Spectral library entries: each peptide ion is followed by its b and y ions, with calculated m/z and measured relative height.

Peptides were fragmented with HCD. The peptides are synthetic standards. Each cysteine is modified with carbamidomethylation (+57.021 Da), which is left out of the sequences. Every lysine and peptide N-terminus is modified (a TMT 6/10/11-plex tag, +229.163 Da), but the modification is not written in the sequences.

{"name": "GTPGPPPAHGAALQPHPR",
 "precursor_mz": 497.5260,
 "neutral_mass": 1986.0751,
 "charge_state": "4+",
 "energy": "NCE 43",
 "Mz": [175.119, 205.119, 253.645, 272.172, 287.192, 388.239, 409.231, 450.246, 485.292, 506.283, 521.288, 542.314, 549.798, 585.317, 620.835, 626.339, 634.342, 639.366, 674.865, 747.426, 818.463, 889.500, 904.509, 946.522, 1083.581, 1154.618, 1251.671],
 "ab": [8.0, 1.0, 2.0, 27.0, 6.0, 40.0, 6.0, 3.0, 1.0, 36.0, 6.0, 100.0, 12.0, 10.0, 5.0, 2.0, 4.0, 2.0, 4.0, 4.0, 5.0, 4.0, 4.0, 15.0, 2.0, 2.0, 2.0],
 "annotation": ["y1", "y3++", "y4++", "y2", "b1", "b2", "y3", "y13+++", "b3", "y4", "b9++", "b4", "b10++", "b11++", "b12++", "y12++", "y5", "b5", "y13++", "y6", "y7", "y8", "b8", "y9", "y10", "y11", "y12"]}

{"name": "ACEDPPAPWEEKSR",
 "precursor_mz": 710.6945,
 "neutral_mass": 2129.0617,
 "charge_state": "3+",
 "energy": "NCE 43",
 "Mz": [175.119, 262.151, 301.207, 310.208, 374.729, 439.251, 461.238, 532.290, 580.817, 590.281, 616.335, 619.409, 664.862, 705.307, 713.388, 748.451, 802.360, 877.494, 970.450, 1063.573, 1160.626, 1231.663, 1328.716, 1425.769],
 "ab": [16.0, 5.0, 33.0, 5.0, 5.0, 1.0, 28.0, 2.0, 23.0, 23.0, 7.0, 5.0, 14.0, 100.0, 15.0, 5.0, 6.0, 4.0, 2.0, 4.0, 13.0, 4.0, 4.0, 2.0],
 "annotation": ["y1", "y2", "b1", "y3++", "y4++", "y5++", "b2", "y6++", "y7++", "b3", "y8++", "y3", "y9++", "b4", "y10++", "y4", "b5", "y5", "b7", "y6", "y7", "y8", "y9", "y10"]}

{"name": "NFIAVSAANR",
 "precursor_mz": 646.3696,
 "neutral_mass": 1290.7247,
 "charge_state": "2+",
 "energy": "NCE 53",
 "Mz": [175.119, 289.162, 309.172, 344.213, 360.199, 431.236, 491.282, 518.268, 604.366, 617.337, 675.403, 688.374, 774.471, 861.503],
 "ab": [53.0, 5.0, 1.0, 100.0, 3.0, 6.0, 83.0, 5.0, 41.0, 2.0, 31.0, 3.0, 4.0, 1.0],
 "annotation": ["y1", "y2", "y6++", "b1", "y3", "y4", "b2", "y5", "b3", "y6", "b4", "y7", "b5", "b6"]}

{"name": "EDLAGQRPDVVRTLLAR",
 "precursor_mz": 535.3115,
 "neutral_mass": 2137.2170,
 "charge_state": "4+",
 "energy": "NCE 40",
 "Mz": [175.119, 246.156, 287.190, 359.213, 359.240, 365.240, 380.568, 414.774, 432.602, 464.309, 472.324, 474.240, 494.295, 500.275, 517.974, 521.822, 522.625, 555.669, 570.348, 573.372, 587.324, 594.002, 606.315, 631.697, 655.376, 655.849, 658.361, 705.383, 715.382, 740.939, 776.458, 843.441, 890.513],
 "ab": [58.0, 8.0, 1.0, 6.0, 10.0, 7.0, 2.0, 5.0, 2.0, 66.0, 17.0, 80.0, 3.0, 10.0, 3.0, 9.0, 8.0, 29.0, 54.0, 28.0, 42.0, 12.0, 100.0, 9.0, 10.0, 20.0, 19.0, 10.0, 14.0, 3.0, 3.0, 6.0, 3.0],
 "annotation": ["y1", "y2", "y5++", "b1", "y3", "y6++", "y10+++", "y7++", "y11+++", "y8++", "y4", "b2", "y13+++", "b7++", "y14+++", "y9++", "b12+++", "y15+++", "y10++", "y5", "b3", "b14+++", "b9++", "b15+++", "b16+++", "b10++", "b4", "b11++", "b5", "y13++", "y14++", "b6", "y16++"]}

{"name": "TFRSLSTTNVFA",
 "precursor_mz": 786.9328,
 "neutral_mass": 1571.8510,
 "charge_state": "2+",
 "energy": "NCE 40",
 "Mz": [237.123, 461.271, 511.795, 562.319, 619.341, 634.387, 668.875, 721.419, 834.503, 921.536, 1022.583, 1123.631, 1237.674, 1336.742],
 "ab": [26.0, 17.0, 25.0, 43.0, 100.0, 2.0, 6.0, 5.0, 6.0, 6.0, 4.0, 7.0, 27.0, 1.0],
 "annotation": ["y2", "b6++", "b7++", "b8++", "b9++", "b3", "b10++", "b4", "b5", "b6", "b7", "b8", "b9", "b10"]}

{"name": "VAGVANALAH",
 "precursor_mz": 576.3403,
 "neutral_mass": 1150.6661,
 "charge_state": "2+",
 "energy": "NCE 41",
 "Mz": [156.077, 227.114, 329.239, 340.198, 400.276, 411.235, 457.297, 556.366, 627.403, 741.446, 812.483, 925.567, 996.604],
 "ab": [100.0, 27.0, 11.0, 2.0, 7.0, 1.0, 14.0, 27.0, 23.0, 32.0, 31.0, 9.0, 3.0],
 "annotation": ["y1", "y2", "b1", "y3", "b2", "y4", "b3", "b4", "b5", "b6", "b7", "b8", "b9"]}

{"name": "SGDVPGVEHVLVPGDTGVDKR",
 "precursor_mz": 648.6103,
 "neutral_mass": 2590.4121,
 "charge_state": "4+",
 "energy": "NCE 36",
 "Mz": [175.119, 266.692, 317.202, 402.250, 452.774, 489.251, 510.288, 532.377, 538.799, 541.312, 554.285, 584.326, 587.325, 588.319, 603.819, 636.356, 636.859, 647.404, 660.361, 668.707, 685.372, 693.401, 701.730, 709.896, 742.393, 742.935, 806.441, 811.465, 841.462, 844.446, 875.986, 904.541, 954.031, 970.504, 1002.557, 1076.590, 1107.563, 1173.642, 1272.711, 1385.795],
 "ab": [7.0, 31.0, 1.0, 1.0, 46.0, 27.0, 2.0, 15.0, 2.0, 8.0, 54.0, 1.0, 100.0, 40.0, 28.0, 3.0, 26.0, 2.0, 18.0, 5.0, 2.0, 51.0, 2.0, 7.0, 25.0, 27.0, 2.0, 10.0, 18.0, 2.0, 2.0, 4.0, 1.0, 52.0, 2.0, 3.0, 1.0, 23.0, 2.0, 2.0],
 "annotation": ["y1", "y2++", "b1", "y5++", "y6++", "b3", "y7++", "y2", "y8++", "y13+++", "b9++", "y14+++", "y9++", "b4", "b10++", "y16+++", "y10++", "y3", "b11++", "y17+++", "b5", "y11++", "y18+++", "b12++", "b6", "y12++", "b20+++", "y13++", "b7", "b15++", "y14++", "y6", "y16++", "b8", "y17++", "y8", "b9", "y9", "y10", "y11"]}

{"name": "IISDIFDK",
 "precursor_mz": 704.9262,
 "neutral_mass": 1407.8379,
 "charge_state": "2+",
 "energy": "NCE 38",
 "Mz": [343.254, 376.276, 456.338, 491.303, 543.370, 638.371, 658.397, 751.455, 771.481, 866.482, 918.550, 953.514, 1033.577, 1066.598],
 "ab": [80.0, 100.0, 35.0, 16.0, 12.0, 25.0, 68.0, 34.0, 19.0, 9.0, 8.0, 28.0, 26.0, 30.0],
 "annotation": ["b1", "y1", "b2", "y2", "b3", "y3", "b4", "y4", "b5", "y5", "b6", "y6", "b7", "y7"]}

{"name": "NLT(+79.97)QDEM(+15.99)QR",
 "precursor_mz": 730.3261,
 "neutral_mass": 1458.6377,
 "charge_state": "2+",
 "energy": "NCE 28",
 "Mz": [175.119, 303.178, 344.213, 450.213, 457.297, 579.255, 638.311, 694.282, 822.341, 881.397, 1003.355, 1010.439],
 "ab": [41.0, 15.0, 54.0, 28.0, 45.0, 100.0, 15.0, 16.0, 59.0, 55.0, 5.0, 16.0],
 "annotation": ["y1", "y2", "b1", "y3", "b2", "y4", "b3", "y5", "y6", "b5", "y7", "b6"]}

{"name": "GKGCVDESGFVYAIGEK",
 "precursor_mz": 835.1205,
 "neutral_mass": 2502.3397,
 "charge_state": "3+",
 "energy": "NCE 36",
 "Mz": [287.192, 322.728, 376.276, 431.254, 480.789, 505.318, 538.302, 562.340, 602.823, 644.450, 646.339, 674.850, 675.424, 746.461, 748.384, 797.919, 861.502, 879.450, 909.524, 914.969, 960.570, 1008.593, 1064.543, 1075.597, 1155.661, 1204.640, 1212.683, 1291.672, 1299.715, 1348.693, 1428.757, 1495.762, 1594.830, 1828.930],
 "ab": [2.0, 1.0, 46.0, 5.0, 5.0, 12.0, 59.0, 74.0, 21.0, 1.0, 20.0, 70.0, 29.0, 40.0, 100.0, 71.0, 1.0, 33.0, 47.0, 25.0, 2.0, 14.0, 2.0, 9.0, 3.0, 4.0, 4.0, 4.0, 4.0, 7.0, 5.0, 8.0, 4.0, 1.0],
 "annotation": ["b1", "b2++", "y1", "b4++", "b5++", "y2", "b6++", "y3", "b7++", "b2", "b8++", "b9++", "y4", "y5", "b10++", "b11++", "b4", "b12++", "y6", "b13++", "b5", "y7", "b16++", "b6", "y8", "b7", "y9", "b8", "y10", "b9", "y11", "b10", "b11", "b13"]}

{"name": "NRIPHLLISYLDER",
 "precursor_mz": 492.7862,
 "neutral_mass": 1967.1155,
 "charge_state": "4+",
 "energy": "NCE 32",
 "Mz": [175.119, 250.661, 266.640, 283.175, 304.162, 320.870, 348.172, 358.564, 419.188, 424.259, 425.270, 480.801, 532.273, 537.343, 593.885, 637.401, 695.336, 718.932, 782.368, 895.452],
 "ab": [13.0, 1.0, 5.0, 4.0, 43.0, 7.0, 3.0, 11.0, 39.0, 40.0, 9.0, 76.0, 32.0, 100.0, 27.0, 38.0, 18.0, 7.0, 29.0, 5.0],
 "annotation": ["y1", "b2++", "y4++", "b5+++", "y2", "b6+++", "y5++", "b7+++", "y3", "b5++", "b9+++", "b6++", "y4", "b7++", "b8++", "b9++", "y5", "b10++", "y6", "y7"]}

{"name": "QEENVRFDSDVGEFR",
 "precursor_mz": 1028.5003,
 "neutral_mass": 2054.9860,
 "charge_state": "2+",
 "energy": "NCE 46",
 "Mz": [175.119, 322.187, 358.229, 451.230, 487.271, 508.251, 607.320, 616.314, 624.315, 722.347, 725.344, 730.357, 809.379, 829.425, 985.526, 1247.622, 1449.681],
 "ab": [89.0, 100.0, 50.0, 3.0, 41.0, 9.0, 62.0, 36.0, 3.0, 3.0, 4.0, 48.0, 15.0, 15.0, 2.0, 3.0, 2.0],
 "annotation": ["y1", "y2", "b1", "y3", "b2", "y4", "y5", "b3", "b8++", "y6", "b10++", "b4", "y7", "b5", "b6", "b8", "b10"]}